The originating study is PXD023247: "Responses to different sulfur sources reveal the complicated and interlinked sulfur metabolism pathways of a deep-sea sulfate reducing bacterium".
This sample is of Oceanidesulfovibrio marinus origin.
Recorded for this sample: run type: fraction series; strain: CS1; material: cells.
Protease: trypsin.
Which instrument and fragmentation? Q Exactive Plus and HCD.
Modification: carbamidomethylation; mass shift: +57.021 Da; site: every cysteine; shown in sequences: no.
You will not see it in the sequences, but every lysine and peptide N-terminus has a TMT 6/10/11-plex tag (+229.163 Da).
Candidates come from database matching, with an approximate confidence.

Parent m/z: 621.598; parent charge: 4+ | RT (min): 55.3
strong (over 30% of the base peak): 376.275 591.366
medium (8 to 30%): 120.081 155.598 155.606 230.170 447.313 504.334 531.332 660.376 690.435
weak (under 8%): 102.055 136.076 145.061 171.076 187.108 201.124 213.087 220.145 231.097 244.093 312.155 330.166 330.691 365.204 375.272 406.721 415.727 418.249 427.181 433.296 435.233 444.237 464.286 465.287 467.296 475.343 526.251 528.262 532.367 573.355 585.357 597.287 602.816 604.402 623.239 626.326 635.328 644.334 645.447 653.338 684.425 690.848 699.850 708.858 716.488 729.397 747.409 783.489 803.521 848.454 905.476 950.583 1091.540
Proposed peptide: STLESTGADLTEVFIVSGAK
ID confidence: 0.99
Modified residues: only the fixed ones
Calculated monoisotopic mass: 2482.3572 Da
Share of listed intensity explained: 66%
Bond coverage: 14 of 19
From protein: Isoleucine--tRNA ligase (ileS, A0A6P1ZMJ1)
Species: Oceanidesulfovibrio marinus
Observed mass: 2482.363 Da
Peak annotations:
376.275,y1
447.313,y2
504.334,y3
591.366,y4
690.435,y5
803.521,y6
950.583,y7
418.249,b2
531.332,b3
660.376,b4
747.409,b5
848.454,b6
905.476,b7
1091.540,b9
573.355,y4-H2O
729.397,b5-H2O
145.061,int. SG
187.108,int. VS
213.087,int. TE-H2O
231.097,int. TE
244.093,int. GAD
312.155,int. LES-H2O
330.166,int. LES
102.055,Imm-E
120.081,Imm-F
230.170,cleaved tag